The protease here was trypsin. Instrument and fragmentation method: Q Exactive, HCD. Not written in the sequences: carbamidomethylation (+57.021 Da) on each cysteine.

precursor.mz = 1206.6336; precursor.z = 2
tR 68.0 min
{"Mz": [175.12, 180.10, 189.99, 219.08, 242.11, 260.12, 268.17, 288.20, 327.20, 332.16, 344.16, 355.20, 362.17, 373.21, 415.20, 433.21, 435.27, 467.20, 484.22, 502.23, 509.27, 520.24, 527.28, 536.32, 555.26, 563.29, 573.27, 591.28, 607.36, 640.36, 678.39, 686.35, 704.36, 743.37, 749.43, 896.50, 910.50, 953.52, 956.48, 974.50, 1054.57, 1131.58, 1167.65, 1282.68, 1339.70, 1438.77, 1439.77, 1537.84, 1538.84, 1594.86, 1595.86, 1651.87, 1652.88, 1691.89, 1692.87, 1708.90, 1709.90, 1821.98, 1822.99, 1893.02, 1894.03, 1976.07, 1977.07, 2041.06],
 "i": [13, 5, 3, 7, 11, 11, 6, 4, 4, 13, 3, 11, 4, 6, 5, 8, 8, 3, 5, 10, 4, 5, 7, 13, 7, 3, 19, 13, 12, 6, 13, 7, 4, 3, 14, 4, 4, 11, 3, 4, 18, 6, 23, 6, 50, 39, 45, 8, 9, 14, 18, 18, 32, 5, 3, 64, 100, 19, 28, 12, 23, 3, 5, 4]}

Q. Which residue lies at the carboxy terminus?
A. Arginine (R)

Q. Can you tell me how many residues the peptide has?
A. It contains 25 residues.

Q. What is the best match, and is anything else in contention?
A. SATLM[Oxidation]ALGGGVVGDITGFAAATFLR, probability 99%

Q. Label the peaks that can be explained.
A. 1709.90 -> y18 isotope; 1708.90 -> y18; 1339.70 -> y13; 1439.77 -> y14 isotope; 1438.77 -> y14; 1652.88 -> y17 isotope; 1822.99 -> y19 isotope; 1167.65 -> y11; 1894.03 -> y20 isotope; 1821.98 -> y19; 573.27 -> b6-H2O; 1595.86 -> y16 isotope; 1651.87 -> y17; 1054.57 -> y10; 1594.86 -> y16; 749.43 -> y7; 175.12 -> y1; 678.39 -> y6; 591.28 -> b6; 332.16 -> internal LM[Oxidation]A; 536.32 -> y4; 1893.02 -> y20; 607.36 -> y5; 242.11 -> b3-H2O; 355.20 -> b4-H2O; 260.12 -> b3; 953.52 -> y9; 502.23 -> b5-H2O; 1538.84 -> y15 isotope; 435.27 -> y3; 1537.84 -> y15; 433.21 -> internal ATLM[Oxidation]; 686.35 -> b7-H2O; 219.08 -> internal M[Oxidation]A; 527.28 -> b6-CH4SO; 1282.68 -> y12; 640.36 -> b7-CH4SO; 373.21 -> b4; 520.24 -> b5; 362.17 -> internal TLM[Oxidation]; 704.36 -> b7; 974.50 -> b11; 910.50 -> b11-CH4SO; 896.50 -> y8; 288.20 -> y2; 344.16 -> internal TLM[Oxidation]-H2O; 956.48 -> b11-H2O; 743.37 -> b8-H2O; 563.29 -> a6

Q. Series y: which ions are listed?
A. y1, y2, y3, y4, y5, y6, y7, y8, y9, y10, y11, y12, y13, y14, y15, y16, y17, y18, y19 and y20.